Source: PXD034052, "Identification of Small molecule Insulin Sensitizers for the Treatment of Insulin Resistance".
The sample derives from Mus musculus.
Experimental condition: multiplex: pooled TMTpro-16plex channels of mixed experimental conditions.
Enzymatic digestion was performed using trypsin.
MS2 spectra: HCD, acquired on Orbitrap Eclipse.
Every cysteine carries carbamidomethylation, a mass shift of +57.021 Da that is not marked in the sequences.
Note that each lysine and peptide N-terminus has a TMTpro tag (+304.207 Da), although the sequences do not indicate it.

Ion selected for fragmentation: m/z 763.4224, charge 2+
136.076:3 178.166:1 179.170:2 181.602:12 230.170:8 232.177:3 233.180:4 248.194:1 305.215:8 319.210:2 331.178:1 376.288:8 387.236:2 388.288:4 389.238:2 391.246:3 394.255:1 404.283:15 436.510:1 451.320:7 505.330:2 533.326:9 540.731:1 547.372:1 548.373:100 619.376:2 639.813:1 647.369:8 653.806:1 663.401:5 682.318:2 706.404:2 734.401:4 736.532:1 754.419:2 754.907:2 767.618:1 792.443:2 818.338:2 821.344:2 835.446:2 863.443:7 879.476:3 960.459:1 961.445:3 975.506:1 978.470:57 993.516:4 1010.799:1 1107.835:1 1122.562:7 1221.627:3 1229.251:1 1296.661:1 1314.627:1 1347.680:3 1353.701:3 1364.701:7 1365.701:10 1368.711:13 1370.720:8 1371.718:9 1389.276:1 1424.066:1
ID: VENSEDPK
Match confidence: 0.99
Not ruled out: none
PTMs: only the fixed ones
Matched intensity: 67%
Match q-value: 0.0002
Observed mass: 1524.830 Da
Cleavage: one end was not made by the enzyme
Residues whose order the peaks leave open: none
Peaks accounted for:
548.373  y2
978.470  b6
404.283  b1
533.326  b2
305.215  tag ion
376.288  a1
647.369  b3
863.443  b5
1122.562  y7
451.320  y1
663.401  y3
993.516  y6
734.401  b4
879.476  y5
961.445  b6-NH3
792.443  y4
754.419  precursor-H2O(2+)
754.907  precursor-NH3(2+)
505.330  a2
706.404  a4
835.446  a5
619.376  a3
960.459  b6-H2O
975.506  y6-H2O